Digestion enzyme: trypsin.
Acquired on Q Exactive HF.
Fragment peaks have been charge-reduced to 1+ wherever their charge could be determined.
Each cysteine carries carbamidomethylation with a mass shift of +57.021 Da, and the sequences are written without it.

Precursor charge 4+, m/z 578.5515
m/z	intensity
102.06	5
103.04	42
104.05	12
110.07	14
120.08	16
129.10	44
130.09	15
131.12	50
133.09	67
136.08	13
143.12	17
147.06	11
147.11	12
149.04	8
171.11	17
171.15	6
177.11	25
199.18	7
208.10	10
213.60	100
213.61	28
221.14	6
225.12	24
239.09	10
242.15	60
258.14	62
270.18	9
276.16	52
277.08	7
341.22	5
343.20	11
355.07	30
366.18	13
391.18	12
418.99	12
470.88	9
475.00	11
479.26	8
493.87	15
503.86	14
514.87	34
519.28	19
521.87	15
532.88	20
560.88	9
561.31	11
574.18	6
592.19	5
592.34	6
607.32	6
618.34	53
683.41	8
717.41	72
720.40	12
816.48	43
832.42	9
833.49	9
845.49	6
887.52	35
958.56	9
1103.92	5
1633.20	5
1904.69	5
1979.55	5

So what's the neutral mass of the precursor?
2310.177 Da, obtained as 4 × (m/z − 1.00728).

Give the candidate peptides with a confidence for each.
LQVEHLIEM[+15.9949]EDAAVVVKDEK
Confidence in the match: 99%

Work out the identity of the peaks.
immonium E at 102.06, immonium M at 104.05, immonium H at 110.07, y(1)-H2O at 129.10, y(1)-NH3 at 130.09, int(AV-CO) at 143.12, y(1) at 147.11, int(AV) at 171.11, b(2)-NH3 at 225.12, b(2) at 242.15, y(2)-H2O at 258.14, int(AVV) at 270.18, y(2) at 276.16, int(EM[+15.9949]) at 277.08, b(3) at 341.22, int(VKD) at 343.20, int(VEH) at 366.18, y(3) at 391.18, int(VEHL) at 479.26, y(4) at 519.28, b(5) at 607.32, y(5) at 618.34, y(6) at 717.41, b(6) at 720.40, y(7) at 816.48, b(7) at 833.49, y(8) at 887.52, y(9) at 958.56